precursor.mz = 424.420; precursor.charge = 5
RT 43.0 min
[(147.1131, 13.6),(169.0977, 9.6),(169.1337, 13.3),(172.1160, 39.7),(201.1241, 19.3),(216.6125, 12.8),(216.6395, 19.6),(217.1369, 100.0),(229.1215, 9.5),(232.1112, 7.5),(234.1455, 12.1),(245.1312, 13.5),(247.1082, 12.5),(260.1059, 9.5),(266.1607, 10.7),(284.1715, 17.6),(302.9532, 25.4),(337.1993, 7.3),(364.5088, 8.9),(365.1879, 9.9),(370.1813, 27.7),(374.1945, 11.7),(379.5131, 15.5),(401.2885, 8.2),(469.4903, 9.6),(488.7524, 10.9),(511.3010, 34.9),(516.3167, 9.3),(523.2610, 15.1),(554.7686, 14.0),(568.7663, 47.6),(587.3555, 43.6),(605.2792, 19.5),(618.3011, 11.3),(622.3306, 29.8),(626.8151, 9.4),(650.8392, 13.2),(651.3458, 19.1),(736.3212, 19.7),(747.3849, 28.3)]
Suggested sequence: MLPALNHDRTAC(+57.02)VQGGLHK [uncertain]
Fragment annotation: 147.1131 is y_1, 284.1715 is y_2, 511.3010 is y_5, 245.1312 is b_2, 266.1607 is y_2-H2O, 622.3306 is b_6-H2O, 217.1369 is a_2
Probable second peptide in the scan: VC(+57.02)ADLIR, 2+, precursor 423.73. Ions: 260.1059 is b_2, 401.2885 is y_3, 516.3167 is y_4, 587.3555 is y_5, 747.3849 is y_6

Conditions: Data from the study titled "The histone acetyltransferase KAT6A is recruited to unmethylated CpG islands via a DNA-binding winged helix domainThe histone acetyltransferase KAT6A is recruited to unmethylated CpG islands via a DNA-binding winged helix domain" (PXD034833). Sample source (organism): Homo sapiens. Recorded for this sample: strain: HEK293; material: cells; extract: FLAG immunoprecipitation. Digestion protease: trypsin. For these measurements the instrument was Q Exactive HF and fragmentation was done by HCD.